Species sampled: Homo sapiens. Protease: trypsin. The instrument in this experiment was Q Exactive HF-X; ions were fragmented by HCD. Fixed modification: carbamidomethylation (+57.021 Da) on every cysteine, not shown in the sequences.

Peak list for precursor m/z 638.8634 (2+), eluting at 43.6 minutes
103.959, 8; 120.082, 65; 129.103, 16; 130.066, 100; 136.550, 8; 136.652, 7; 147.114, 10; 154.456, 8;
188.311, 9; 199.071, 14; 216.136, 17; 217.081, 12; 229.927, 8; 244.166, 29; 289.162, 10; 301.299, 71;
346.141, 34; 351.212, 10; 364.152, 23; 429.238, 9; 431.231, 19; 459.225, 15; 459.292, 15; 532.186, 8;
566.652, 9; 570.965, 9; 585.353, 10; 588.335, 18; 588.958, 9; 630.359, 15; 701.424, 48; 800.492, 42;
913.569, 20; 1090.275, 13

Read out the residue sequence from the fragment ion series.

Precursor m/z = 638.8634, charge = 2+, neutral mass = 1275.712 Da.

The y series is read from the C-terminus and starts from water plus a proton (19.018):
y1 147.114: +128.096 = K
y2 244.166: +97.052 = P
y4 459.292: +215.126 = a gap (could be K + S, in either order)
y5 588.335: +129.043 = E
y6 701.424: +113.089 = L/I
y7 800.492: +99.068 = V
y8 913.569: +113.077 = L/I
Spacing between the final y ion and MH+: 363.15 = an unresolved gap

b ladder, read from the N-terminal end, beginning with a proton (1.007):
b2 217.081: +216.074 = a gap (could be D + T, or E + S, in either order)
b3 364.152: +147.071 = F

From these steps alone: <216.074>FLVLE<215.126>PK. L is written for L/I.

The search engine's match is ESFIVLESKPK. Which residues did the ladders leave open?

216.074: ES, 216.075 by calculation
215.126: SK, 215.127 by calculation
Calculated mass 1275.707 Da; observed 1275.712 Da.

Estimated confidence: confident
Matched peaks: 147.11 -> y1, 244.17 -> y2, 459.29 -> y4, 588.34 -> y5, 701.42 -> y6, 351.21 -> y6^2+, 800.49 -> y7, 913.57 -> y8, 217.08 -> b2, 364.15 -> b3, 129.10 -> y1-H2O, 199.07 -> b2-H2O, 346.14 -> b3-H2O, 459.23 -> b4-H2O, 630.36 -> precursor-NH3^2+, 216.14 -> internal SK, 429.24 -> internal VLES, 120.08 -> Imm-F